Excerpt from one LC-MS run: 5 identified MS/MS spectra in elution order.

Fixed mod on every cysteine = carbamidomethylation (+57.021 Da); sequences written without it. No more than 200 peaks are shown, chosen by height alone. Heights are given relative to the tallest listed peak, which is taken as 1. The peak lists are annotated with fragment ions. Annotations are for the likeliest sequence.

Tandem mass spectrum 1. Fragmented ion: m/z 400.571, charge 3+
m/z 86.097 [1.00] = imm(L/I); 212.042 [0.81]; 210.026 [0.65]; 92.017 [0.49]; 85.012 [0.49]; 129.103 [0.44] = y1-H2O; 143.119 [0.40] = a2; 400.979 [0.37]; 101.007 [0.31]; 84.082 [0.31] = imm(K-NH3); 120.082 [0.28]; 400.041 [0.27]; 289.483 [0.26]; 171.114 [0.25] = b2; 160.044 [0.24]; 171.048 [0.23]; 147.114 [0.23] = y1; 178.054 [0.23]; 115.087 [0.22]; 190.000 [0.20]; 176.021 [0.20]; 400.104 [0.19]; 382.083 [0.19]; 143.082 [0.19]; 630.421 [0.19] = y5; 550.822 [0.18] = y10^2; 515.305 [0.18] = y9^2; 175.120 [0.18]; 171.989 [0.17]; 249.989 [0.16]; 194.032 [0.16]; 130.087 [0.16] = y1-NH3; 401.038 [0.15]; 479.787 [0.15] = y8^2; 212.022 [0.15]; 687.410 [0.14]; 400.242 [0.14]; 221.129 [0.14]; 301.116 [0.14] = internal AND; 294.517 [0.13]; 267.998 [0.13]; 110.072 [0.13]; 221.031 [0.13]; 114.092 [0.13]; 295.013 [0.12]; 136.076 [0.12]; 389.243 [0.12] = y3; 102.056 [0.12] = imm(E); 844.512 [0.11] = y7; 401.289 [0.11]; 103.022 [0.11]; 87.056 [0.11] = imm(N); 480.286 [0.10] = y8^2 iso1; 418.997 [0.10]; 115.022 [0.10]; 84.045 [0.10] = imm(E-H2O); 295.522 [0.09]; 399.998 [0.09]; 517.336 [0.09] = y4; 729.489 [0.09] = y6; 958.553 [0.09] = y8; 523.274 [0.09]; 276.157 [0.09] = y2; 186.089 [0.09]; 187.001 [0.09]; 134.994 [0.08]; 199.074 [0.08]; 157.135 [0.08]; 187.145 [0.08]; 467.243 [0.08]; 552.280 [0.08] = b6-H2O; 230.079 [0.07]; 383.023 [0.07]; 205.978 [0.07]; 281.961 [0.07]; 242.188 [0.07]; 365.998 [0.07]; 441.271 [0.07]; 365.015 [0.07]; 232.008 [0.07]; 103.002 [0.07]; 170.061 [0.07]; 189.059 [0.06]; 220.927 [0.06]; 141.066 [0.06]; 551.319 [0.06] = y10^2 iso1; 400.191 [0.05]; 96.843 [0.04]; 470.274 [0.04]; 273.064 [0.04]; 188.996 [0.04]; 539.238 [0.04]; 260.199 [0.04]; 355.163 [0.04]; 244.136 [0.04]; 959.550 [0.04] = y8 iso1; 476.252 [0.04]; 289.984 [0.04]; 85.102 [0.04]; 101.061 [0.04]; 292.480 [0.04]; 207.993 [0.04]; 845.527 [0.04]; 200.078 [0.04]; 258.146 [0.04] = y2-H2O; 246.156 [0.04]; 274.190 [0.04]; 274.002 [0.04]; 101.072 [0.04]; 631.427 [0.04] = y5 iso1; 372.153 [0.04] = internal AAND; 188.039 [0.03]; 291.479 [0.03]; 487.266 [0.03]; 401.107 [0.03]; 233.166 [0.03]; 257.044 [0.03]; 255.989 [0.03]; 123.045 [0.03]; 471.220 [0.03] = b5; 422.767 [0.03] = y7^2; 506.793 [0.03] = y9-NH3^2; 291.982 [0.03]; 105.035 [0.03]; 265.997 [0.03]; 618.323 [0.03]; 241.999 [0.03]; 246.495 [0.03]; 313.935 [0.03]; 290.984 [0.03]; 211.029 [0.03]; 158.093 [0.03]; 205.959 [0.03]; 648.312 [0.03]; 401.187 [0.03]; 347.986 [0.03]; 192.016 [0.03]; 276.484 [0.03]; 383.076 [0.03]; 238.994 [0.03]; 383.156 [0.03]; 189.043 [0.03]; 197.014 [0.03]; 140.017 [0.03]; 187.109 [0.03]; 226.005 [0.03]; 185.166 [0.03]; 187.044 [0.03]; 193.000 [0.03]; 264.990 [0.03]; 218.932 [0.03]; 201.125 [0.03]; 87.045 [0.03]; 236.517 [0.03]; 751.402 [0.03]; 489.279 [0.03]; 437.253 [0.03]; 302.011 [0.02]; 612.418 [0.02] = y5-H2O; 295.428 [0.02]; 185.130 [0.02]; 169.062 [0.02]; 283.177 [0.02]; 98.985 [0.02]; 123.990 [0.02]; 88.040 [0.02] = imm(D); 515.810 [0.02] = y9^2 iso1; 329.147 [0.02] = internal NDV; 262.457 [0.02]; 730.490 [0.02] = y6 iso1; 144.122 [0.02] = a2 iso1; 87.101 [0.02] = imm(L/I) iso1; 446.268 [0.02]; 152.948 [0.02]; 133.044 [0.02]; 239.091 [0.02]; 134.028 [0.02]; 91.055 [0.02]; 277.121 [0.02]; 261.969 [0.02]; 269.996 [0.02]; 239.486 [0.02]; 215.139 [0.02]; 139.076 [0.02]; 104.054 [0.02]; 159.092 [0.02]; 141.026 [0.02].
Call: VAANDVIKIEK (prob. 0.99)
Matched intensity: 29%; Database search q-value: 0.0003

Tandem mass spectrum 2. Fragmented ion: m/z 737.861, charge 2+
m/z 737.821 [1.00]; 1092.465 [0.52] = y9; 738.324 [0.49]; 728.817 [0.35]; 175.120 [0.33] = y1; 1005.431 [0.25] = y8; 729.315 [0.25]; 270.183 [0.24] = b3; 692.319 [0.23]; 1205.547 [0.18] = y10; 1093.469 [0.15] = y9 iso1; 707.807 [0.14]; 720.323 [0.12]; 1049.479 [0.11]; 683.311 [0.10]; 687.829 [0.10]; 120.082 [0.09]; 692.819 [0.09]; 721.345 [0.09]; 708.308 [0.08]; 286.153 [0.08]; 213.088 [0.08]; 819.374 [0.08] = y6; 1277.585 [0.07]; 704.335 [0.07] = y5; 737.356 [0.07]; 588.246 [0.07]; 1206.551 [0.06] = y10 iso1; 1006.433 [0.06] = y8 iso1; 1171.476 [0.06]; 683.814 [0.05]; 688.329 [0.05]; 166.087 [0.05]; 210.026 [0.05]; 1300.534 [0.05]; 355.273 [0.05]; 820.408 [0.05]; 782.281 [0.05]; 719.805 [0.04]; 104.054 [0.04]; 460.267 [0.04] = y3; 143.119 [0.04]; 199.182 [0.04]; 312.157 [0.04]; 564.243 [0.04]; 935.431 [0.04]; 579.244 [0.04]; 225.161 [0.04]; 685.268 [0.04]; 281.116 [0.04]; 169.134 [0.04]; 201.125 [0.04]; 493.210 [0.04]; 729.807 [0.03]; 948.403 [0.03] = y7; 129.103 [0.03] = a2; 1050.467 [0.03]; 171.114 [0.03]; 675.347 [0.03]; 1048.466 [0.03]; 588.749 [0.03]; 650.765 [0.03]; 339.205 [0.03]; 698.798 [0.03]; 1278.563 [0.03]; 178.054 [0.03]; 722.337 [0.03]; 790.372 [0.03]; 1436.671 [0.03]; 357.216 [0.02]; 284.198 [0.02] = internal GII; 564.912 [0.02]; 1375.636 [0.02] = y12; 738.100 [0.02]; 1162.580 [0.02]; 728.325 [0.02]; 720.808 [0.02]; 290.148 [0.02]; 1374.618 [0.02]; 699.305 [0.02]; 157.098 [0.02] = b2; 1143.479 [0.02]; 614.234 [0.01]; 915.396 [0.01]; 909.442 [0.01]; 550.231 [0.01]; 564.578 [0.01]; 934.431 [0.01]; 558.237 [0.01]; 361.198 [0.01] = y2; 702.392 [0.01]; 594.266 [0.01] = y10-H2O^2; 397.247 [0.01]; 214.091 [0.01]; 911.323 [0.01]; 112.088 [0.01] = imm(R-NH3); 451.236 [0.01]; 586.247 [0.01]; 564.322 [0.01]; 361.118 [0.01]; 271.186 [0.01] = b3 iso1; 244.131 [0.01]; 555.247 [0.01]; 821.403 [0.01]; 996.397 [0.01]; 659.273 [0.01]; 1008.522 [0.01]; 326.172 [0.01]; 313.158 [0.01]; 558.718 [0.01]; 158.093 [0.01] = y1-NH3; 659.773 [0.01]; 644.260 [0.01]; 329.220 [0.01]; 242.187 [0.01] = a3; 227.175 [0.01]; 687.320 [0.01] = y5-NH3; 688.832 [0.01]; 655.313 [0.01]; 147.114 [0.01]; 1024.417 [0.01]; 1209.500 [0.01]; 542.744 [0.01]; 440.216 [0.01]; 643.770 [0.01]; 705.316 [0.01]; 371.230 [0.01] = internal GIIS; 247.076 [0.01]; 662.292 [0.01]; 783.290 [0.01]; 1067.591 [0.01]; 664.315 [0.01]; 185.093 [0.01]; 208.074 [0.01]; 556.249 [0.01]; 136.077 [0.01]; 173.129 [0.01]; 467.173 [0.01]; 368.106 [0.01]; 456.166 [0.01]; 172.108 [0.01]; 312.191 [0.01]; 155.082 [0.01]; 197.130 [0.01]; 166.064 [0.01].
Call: VGIISGEDEDVWR (prob. 0.99)
Matched intensity: 27%; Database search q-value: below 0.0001

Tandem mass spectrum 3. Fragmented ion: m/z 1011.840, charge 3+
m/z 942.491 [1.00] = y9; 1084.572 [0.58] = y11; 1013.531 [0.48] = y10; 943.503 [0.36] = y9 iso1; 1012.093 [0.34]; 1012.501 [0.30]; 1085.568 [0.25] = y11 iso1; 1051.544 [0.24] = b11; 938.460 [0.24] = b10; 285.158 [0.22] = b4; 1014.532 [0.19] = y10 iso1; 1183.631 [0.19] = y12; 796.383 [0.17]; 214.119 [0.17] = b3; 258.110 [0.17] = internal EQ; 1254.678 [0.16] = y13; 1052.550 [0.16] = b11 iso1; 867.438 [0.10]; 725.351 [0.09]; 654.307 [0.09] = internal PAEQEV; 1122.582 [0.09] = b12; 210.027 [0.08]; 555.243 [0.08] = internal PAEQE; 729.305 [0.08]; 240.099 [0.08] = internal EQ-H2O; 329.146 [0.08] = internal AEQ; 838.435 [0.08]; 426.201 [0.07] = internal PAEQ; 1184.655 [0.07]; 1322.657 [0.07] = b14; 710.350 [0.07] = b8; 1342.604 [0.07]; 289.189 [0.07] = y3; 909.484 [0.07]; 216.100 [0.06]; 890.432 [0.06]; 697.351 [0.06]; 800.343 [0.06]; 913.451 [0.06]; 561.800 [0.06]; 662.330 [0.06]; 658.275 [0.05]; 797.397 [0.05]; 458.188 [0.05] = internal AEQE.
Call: AAAAPAEQEVIAAEAEQEAVAAPAEQEVAAK (prob. 0.90)
Matched intensity: 72%; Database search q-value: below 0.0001

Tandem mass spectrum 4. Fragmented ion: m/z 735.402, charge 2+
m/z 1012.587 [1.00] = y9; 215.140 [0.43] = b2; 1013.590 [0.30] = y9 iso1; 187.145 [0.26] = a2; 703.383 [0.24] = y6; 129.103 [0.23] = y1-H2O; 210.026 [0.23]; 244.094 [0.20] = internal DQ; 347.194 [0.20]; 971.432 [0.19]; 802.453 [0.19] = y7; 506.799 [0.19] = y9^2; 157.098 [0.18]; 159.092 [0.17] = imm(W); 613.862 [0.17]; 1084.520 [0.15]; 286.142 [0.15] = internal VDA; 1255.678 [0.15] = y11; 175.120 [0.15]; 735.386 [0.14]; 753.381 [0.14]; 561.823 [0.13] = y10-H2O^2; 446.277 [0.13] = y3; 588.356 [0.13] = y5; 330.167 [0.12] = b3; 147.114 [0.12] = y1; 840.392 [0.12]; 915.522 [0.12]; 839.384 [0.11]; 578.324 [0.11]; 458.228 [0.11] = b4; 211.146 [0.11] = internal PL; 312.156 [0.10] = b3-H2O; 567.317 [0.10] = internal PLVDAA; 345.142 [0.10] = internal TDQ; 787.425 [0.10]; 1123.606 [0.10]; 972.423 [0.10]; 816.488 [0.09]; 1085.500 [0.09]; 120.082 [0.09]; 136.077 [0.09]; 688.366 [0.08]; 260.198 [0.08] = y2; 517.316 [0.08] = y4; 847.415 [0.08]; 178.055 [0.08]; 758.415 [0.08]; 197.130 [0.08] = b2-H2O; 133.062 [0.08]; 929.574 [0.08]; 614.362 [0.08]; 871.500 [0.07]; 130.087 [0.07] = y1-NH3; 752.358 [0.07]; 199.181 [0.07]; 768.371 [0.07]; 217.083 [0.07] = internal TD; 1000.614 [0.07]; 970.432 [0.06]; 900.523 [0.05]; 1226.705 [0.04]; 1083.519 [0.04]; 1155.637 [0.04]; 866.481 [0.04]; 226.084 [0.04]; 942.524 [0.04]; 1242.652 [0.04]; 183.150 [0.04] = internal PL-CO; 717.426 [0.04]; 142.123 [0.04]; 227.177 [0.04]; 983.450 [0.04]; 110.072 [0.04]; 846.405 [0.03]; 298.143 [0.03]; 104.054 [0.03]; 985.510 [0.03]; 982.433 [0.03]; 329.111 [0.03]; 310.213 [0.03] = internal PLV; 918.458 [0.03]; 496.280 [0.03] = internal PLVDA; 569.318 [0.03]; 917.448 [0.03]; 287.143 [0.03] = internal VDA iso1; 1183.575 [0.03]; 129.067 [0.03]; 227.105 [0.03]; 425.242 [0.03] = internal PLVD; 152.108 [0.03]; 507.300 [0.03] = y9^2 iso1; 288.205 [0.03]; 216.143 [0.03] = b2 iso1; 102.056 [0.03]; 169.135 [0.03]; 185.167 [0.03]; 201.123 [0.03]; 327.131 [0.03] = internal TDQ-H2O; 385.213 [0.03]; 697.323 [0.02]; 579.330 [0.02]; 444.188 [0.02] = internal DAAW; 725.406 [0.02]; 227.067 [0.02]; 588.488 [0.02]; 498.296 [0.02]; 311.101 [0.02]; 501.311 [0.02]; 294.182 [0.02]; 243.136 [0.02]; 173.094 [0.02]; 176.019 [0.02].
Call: LTDQPLVDAAWLK (prob. 0.99)
Matched intensity: 51%; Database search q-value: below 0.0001

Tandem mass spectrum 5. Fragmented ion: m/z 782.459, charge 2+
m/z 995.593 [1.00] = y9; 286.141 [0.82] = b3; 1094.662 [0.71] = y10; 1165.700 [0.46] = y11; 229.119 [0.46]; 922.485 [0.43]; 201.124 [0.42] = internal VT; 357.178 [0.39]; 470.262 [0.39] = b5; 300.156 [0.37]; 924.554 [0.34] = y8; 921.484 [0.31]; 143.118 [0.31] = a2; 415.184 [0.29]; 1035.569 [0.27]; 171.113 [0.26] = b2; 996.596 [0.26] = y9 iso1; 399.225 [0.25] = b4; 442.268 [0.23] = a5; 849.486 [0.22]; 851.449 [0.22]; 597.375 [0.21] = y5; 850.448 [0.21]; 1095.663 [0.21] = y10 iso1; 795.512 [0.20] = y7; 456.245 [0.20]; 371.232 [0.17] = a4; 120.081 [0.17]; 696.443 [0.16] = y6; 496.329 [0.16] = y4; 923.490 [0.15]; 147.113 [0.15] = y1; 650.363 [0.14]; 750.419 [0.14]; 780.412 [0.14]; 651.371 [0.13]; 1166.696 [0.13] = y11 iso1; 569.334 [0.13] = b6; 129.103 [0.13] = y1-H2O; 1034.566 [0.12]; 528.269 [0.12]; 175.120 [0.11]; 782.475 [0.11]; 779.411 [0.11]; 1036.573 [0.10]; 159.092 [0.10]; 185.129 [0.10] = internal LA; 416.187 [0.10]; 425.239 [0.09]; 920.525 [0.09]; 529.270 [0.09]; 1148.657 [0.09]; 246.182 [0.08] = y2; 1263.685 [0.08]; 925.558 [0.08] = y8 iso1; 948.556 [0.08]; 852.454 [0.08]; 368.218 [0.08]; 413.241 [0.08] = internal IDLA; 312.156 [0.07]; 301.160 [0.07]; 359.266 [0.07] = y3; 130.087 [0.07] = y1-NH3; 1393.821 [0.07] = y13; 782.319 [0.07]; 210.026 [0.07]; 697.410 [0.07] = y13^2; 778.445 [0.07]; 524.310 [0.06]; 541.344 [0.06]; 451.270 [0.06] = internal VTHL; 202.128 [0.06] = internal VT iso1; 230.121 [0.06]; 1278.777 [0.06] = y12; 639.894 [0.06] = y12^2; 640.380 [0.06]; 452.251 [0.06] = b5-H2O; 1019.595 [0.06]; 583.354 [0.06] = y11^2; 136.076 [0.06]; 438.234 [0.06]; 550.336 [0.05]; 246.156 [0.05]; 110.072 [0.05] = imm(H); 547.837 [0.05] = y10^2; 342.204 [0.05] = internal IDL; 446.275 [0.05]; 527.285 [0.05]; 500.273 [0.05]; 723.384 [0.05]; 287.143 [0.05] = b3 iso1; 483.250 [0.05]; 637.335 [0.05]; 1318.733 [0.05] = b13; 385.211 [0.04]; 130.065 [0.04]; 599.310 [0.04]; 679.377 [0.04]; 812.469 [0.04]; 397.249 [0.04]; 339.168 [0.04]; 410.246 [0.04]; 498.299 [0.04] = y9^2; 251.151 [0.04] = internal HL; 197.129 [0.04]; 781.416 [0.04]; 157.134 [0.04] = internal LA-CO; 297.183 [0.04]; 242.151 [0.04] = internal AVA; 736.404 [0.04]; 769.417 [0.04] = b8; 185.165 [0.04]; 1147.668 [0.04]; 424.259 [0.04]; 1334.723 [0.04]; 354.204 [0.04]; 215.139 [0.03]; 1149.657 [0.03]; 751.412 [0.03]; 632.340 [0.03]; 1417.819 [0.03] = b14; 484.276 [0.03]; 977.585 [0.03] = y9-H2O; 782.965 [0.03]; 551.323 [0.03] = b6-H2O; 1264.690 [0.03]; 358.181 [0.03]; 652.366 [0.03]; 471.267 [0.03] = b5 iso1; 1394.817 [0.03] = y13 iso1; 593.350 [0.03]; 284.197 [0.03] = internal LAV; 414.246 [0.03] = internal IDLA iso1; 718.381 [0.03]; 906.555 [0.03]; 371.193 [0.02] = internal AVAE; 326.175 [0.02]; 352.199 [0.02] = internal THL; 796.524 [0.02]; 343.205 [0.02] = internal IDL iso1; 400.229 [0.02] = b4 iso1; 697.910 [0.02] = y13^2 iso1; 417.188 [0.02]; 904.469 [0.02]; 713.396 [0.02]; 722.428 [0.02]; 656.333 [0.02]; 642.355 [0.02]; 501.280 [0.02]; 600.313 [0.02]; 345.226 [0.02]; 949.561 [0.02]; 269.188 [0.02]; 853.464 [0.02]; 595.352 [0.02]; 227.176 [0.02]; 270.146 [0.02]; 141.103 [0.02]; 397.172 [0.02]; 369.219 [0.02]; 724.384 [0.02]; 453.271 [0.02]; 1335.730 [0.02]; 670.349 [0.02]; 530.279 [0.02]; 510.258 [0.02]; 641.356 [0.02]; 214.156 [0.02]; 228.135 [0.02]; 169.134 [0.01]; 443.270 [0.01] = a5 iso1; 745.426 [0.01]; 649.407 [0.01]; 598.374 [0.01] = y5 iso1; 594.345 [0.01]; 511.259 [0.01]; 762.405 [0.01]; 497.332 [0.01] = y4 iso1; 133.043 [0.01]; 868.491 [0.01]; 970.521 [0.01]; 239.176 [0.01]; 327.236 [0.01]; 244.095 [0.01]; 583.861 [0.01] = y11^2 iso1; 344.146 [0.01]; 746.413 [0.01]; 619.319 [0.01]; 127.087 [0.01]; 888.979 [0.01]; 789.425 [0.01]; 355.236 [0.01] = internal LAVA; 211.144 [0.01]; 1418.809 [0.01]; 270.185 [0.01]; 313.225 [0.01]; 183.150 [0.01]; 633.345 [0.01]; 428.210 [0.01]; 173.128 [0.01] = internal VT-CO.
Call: GIDLAVAEVVTHLVK (prob. 0.99)
Matched intensity: 50%; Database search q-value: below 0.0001
Further peaks fit a co-eluting peptide: DIADLLAAEGFTVAR (2+, m/z 781.42): y1 175.12, b2 229.12, y2 246.16, b3 300.16, y3 345.23, b4 415.18, y4 446.28, b5 528.27, b6 641.36, y6 650.36, y7 779.41, y8 850.45, y9 921.48, y10 1034.57

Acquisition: The peptides result from digestion with trypsin. The peptides were measured on Q Exactive.